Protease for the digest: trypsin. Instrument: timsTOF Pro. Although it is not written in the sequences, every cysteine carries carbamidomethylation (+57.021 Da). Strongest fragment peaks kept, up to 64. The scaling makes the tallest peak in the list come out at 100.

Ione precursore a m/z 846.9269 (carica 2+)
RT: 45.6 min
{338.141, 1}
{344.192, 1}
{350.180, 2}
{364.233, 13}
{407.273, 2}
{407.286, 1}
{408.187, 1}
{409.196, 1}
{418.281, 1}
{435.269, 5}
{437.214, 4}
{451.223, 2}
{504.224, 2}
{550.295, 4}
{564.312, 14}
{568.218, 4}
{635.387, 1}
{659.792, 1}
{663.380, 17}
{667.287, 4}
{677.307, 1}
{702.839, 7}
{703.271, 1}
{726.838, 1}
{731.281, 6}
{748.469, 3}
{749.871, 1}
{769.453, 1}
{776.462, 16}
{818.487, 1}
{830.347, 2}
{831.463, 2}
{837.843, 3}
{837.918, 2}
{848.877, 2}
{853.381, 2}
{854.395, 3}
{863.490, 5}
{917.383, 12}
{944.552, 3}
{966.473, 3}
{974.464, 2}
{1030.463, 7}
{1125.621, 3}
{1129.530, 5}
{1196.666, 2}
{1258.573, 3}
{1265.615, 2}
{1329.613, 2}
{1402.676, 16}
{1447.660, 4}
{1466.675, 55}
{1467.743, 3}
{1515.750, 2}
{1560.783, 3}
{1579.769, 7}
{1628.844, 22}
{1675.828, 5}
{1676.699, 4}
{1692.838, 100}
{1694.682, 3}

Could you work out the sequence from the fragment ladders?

Precursor m/z 846.9269 at 2+ works out to 1691.839 Da neutral mass.

Series: y; read from: C-terminus; start: water plus a proton (19.018):
y(n) 408.187: +389.169 = a stretch that the mass alone does not identify
y(n) 568.218: +160.031 = C(+57.02)
y(n) 731.281: +163.063 = Y
y(n) 830.347: +99.066 = V
y(n) 917.383: +87.036 = S
y(n) 1030.463: +113.080 = L/I
y(n) 1129.530: +99.067 = V
y(n) 1258.573: +129.043 = E
y(n) 1329.613: +71.040 = A
y(n) 1466.675: +137.062 = H
y(n) 1579.769: +113.094 = L/I
Difference between MH+ and the last y ion: 113.08 = L/I

b ions: N-terminus first, starting mass one proton (1.007):
b(n) 364.233: +363.226 = a stretch that the mass alone does not identify
b(n) 435.269: +71.036 = A
b(n) 564.312: +129.043 = E
b(n) 663.380: +99.068 = V
b(n) 776.462: +113.082 = L/I
b(n) 863.490: +87.028 = S
b(n) 1125.621: +262.131 = perhaps V + Y (order unknown)

From these steps alone: LLHAEVLSVYC<gap 389.169>. L = Leu or Ile.

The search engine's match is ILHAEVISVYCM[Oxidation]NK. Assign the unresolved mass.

389.169 Da is M[Oxidation]NK, whose residues add up to 389.173.
Its calculated mass is 1691.837 Da, and the precursor gives 1691.839.

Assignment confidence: confident
Labelled peaks: 1692.838 (p), 1466.675 (y12), 663.380 (b6), 1402.676 (y12-64), 776.462 (b7), 564.312 (b5), 364.233 (b3), 917.383 (y7), 1030.463 (y8), 1579.769 (y13), 731.281 (y5), 435.269 (b4), 863.490 (b8), 1129.530 (y9), 667.287 (y5-64), 437.214 (internal HAEV), 568.218 (y4), 748.469 (a7), 1125.621 (b10), 944.552 (b9-18), 1258.573 (y10), 1515.750 (y13-64), 407.273 (a4), 830.347 (y6), 1329.613 (y11), 853.381 (y7-64), 1265.615 (y11-64), 837.918 (p-18^2), 504.224 (y4-64), 338.141 (internal HAE), 635.387 (a6), 344.192 (y3-64), 408.187 (y3)